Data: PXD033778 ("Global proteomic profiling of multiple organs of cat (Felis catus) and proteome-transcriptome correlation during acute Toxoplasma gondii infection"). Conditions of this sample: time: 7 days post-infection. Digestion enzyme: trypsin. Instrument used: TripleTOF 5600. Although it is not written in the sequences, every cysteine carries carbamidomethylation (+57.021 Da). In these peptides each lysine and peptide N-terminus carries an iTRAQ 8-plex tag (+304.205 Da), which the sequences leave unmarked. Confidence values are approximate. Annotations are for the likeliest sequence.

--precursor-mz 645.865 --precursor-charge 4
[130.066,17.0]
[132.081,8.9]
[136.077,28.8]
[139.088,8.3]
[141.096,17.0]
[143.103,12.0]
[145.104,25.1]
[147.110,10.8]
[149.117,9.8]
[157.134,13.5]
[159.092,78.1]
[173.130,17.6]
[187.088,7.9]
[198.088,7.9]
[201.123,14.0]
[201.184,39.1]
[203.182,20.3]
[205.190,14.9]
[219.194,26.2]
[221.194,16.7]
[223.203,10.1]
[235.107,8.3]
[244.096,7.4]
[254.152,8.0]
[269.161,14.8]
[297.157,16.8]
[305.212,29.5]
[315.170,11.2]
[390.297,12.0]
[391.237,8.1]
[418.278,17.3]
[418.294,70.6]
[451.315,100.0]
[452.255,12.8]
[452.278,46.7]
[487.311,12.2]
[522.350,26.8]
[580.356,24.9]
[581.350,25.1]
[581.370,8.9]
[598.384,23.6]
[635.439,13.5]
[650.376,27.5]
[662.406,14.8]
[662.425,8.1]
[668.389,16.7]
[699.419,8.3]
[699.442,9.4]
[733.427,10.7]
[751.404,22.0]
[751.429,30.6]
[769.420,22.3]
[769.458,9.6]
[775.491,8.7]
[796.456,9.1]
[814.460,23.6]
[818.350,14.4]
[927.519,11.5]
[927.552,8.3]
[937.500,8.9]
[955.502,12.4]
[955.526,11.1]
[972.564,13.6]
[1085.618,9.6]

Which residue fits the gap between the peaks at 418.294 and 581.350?
The step is 163.056; tyrosine (Y) has residue mass 163.063 and matches it.

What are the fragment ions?
451.315 [y1]; 598.384 [y2]; 699.442 [y3]; 814.460 [y4]; 927.552 [y5]; 1085.618 [y7]; 418.294 [b1]; 581.350 [b2]; 668.389 [b3]; 955.526 [b5]; 796.456 [y4-H2O]; 650.376 [b3-H2O]; 751.429 [b4-H2O]; 937.500 [b5-H2O]; 390.297 [a1]; 927.519 [a5]; 173.130 [internal SI-CO]; 201.123 [internal SI]; 136.077 [imm Y]; 159.092 [imm W]; 305.212 [cleaved tag]

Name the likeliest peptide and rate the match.
LYSTWIGGSILASLDTFK
How sure: 0.99

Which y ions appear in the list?
y1, y2, y3, y4, y5 and y7.

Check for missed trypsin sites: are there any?
Zero missed sites.

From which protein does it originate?
Actin related protein 1A (ACTR1A, A0ABI7XAL7), residues 337 to 354 (shared; other genes: 1).